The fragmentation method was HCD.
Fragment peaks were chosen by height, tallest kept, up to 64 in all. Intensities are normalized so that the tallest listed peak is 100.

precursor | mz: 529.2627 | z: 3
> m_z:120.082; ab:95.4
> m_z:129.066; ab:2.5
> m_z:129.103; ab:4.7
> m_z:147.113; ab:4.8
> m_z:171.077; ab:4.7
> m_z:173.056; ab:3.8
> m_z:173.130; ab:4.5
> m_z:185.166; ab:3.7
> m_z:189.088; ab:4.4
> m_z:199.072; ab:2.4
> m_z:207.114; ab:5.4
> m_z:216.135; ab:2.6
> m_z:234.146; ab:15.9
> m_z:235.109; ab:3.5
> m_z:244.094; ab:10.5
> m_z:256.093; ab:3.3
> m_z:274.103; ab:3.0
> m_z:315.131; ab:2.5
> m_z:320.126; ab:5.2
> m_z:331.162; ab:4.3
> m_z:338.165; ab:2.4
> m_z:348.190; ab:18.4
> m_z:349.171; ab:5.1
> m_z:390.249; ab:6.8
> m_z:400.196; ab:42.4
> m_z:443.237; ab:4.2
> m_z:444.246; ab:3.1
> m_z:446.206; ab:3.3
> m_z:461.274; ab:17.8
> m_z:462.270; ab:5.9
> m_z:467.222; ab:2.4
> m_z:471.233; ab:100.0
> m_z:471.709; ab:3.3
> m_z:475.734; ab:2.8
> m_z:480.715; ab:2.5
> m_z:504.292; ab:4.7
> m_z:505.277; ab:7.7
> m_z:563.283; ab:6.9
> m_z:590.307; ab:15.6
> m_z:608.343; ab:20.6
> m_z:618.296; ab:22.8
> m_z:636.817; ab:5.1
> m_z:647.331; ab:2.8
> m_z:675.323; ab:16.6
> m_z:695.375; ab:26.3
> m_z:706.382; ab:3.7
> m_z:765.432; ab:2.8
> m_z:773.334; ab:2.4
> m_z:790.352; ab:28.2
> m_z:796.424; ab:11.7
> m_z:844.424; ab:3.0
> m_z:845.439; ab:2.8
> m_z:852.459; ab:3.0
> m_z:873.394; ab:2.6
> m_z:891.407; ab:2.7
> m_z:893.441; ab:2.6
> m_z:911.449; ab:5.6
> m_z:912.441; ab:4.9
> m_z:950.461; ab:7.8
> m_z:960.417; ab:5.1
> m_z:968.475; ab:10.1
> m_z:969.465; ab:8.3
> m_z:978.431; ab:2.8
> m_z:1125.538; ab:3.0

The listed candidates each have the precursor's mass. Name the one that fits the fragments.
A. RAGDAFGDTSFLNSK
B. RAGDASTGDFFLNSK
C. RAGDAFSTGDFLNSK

RAGDAFGDTSFLNSK (A).

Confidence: near certain
Peak labels: 120.082 F immonium | 129.066 int(AG) | 129.103 y1-H2O | 147.113 y1 | 171.077 int(TS-H2O) | 173.056 int(GD) | 189.088 int(TS) | 207.114 int(SF-CO) | 216.135 y2-H2O | 234.146 y2 | 235.109 int(SF) | 244.094 int(AGD) | 256.093 int(GDT-H2O) | 274.103 int(GDT) | 315.131 int(AGDA) | 320.126 int(FGD) | 331.162 y3-NH3 | 338.165 b7++ | 348.190 y3 | 400.196 b4 | 443.237 a5 | 444.246 y4-NH3 | 446.206 b9++ | 461.274 y4 | 471.233 b5 | 475.734 y9-H2O++ | 480.715 b10-H2O++ | 590.307 a6 | 608.343 y5 | 618.296 b6 | 647.331 a7 | 675.323 b7 | 695.375 y6 | 790.352 b8 | 796.424 y7 | 873.394 b9-H2O | 891.407 b9 | 893.441 y8-H2O | 911.449 y8 | 950.461 y9-H2O | 960.417 b10-H2O | 968.475 y9 | 978.431 b10